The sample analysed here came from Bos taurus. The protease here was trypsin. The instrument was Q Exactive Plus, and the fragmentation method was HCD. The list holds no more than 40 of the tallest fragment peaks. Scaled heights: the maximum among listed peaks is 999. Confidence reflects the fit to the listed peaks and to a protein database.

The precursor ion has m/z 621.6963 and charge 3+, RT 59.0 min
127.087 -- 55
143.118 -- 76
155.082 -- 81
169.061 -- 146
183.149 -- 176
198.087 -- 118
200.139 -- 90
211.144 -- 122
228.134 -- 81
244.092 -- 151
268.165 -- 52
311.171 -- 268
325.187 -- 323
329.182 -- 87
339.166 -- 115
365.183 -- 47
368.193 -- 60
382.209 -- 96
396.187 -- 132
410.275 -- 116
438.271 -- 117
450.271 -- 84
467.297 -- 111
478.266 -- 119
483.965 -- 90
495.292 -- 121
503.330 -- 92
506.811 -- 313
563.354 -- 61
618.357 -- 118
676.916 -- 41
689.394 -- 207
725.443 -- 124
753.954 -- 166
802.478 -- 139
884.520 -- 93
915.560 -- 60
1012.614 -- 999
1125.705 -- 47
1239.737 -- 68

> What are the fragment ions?
y9 = 1012.614 | internal-PLN = 325.187 | y9^2 = 506.811 | y6 = 689.394 | internal-PL-28 = 183.149 | y14^2 = 753.954 | b3 = 244.092 | b2-18 = 169.061 | y7 = 802.478 | b5-18 = 396.187 | y13^2 = 725.443 | internal-PL = 211.144 | y5 = 618.357 | internal-PLNI = 438.271 | b4-18 = 339.166 | internal-GPLN = 382.209 | y4 = 503.330 | internal-LN-28 = 200.139 | internal-GP = 155.082 | internal-LN = 228.134 | y11 = 1239.737 | y10^2 = 563.354 | y8 = 915.560 | internal-GP-28 = 127.087 | internal-LGP = 268.165 | y10 = 1125.705 | y12^2 = 676.916

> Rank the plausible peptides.
EGGLGPLNIPLLADVTRK - near certain, 99%

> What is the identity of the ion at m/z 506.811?
Identity of m/z 506.811: y9^2 - the last 9 residues (PLLADVTRK), charge 2+.